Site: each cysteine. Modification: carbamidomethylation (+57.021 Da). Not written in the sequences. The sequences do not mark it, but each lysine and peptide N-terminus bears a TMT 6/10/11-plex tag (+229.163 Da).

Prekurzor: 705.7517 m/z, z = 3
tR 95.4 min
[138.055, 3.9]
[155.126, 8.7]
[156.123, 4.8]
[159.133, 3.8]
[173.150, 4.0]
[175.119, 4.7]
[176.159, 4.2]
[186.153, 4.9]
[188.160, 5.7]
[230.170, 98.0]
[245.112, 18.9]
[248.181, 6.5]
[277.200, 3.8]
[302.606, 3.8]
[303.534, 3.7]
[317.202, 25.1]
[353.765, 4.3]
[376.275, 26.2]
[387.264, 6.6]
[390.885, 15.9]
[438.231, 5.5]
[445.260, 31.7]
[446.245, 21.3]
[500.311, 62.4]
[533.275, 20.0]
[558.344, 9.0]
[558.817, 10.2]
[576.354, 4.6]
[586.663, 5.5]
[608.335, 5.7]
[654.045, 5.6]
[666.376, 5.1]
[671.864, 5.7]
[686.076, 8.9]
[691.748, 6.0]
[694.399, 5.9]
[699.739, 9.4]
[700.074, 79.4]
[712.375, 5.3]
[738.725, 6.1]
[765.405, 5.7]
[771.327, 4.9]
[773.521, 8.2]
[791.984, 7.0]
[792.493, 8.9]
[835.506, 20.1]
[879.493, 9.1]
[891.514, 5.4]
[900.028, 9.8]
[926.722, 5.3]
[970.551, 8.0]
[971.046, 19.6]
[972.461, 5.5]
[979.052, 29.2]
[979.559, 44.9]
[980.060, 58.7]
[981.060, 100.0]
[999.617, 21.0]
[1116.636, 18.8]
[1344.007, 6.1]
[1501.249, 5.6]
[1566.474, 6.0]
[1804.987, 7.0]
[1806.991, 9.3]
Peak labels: 376.275: y1+ +K, 773.521: y4+ +QLR, 387.264: y4++, 999.617: y6+ +PE, 500.311: y6++, 791.984: y9++ +PKE, 835.506: y10++ +S, 900.028: y11++ +E, 317.202: b1+ +S, 446.245: b2+ +E, 533.275: b3+ +S, 1116.636: b6+ +PKE, 558.817: b6++, 671.864: b8++ +PE, 891.514: y11-NH3++, 970.551: b5-NH3+, 699.739: precursor-H2O+++, 700.074: precursor-NH3+++, 230.170: whole tag
Suggested sequence: SESPKEPEQLRK - 99%
Mods: only the fixed ones
Calculated monoisotopic mass: 2114.2304 Da
Precursor mass error: +1.4 ppm
Bond coverage: 6 of 11
Order not fixed by the main ion series: P4-E6, P7-E8, Q9-R11

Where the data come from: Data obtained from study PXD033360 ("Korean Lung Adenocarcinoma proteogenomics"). Source species: Homo sapiens. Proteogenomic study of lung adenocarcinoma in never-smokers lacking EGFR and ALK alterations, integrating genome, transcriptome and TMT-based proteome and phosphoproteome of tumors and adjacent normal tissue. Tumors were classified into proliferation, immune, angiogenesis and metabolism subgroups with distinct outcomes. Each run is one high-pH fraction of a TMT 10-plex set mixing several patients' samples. Recorded for this sample: material: lung tissue; clinical group: never-smoker lung adenocarcinoma without EGFR or ALK alteration; extract: tryptic peptides, high-pH reversed-phase fraction, global proteome; fraction: 13. Digestion enzyme: trypsin. MS/MS on Q Exactive, fragmentation by HCD.